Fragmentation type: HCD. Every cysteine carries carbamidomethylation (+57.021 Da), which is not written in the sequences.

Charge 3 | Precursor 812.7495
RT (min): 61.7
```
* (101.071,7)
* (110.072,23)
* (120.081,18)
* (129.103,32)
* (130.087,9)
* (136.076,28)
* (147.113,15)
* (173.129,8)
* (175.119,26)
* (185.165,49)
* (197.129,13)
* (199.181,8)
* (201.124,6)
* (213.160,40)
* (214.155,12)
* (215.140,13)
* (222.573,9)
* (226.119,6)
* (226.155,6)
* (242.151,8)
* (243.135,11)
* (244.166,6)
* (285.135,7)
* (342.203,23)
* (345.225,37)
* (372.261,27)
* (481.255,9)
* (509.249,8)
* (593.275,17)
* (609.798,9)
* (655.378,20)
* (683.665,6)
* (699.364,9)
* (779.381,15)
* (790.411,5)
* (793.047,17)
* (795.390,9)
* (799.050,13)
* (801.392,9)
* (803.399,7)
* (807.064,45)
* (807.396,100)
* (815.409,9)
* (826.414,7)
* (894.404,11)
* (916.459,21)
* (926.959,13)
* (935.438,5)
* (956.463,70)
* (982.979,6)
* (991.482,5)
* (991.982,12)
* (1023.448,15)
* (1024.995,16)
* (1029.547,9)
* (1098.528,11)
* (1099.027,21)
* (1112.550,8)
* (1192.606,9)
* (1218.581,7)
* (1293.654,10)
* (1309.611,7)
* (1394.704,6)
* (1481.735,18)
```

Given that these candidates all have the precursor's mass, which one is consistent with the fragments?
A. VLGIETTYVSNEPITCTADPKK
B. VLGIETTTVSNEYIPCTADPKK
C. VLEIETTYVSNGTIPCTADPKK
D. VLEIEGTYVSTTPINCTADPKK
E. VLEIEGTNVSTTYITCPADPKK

E (VLEIEGTNVSTTYITCPADPKK). Per candidate, the matched b and y ions number 4 for A, 7 for B, 9 for C, 9 for D and 15 for E.

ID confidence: firm
Peak annotations: 129.10 [y1-H2O] | 130.09 [y1-NH3] | 136.08 [imm Y] | 147.11 [y1] | 185.17 [a2] | 213.16 [b2] | 342.20 [b3] | 372.26 [y3] | 655.38 [y6] | 815.41 [y7] | 916.46 [y8] | 926.96 [y17(2+)] | 991.48 [y18(2+)] | 991.98 [y18(2+) 13C] | 1029.55 [y9] | 1112.55 [y20(2+)] | 1192.61 [y10] | 1293.65 [y11] | 1394.70 [y12] | 1481.74 [y13]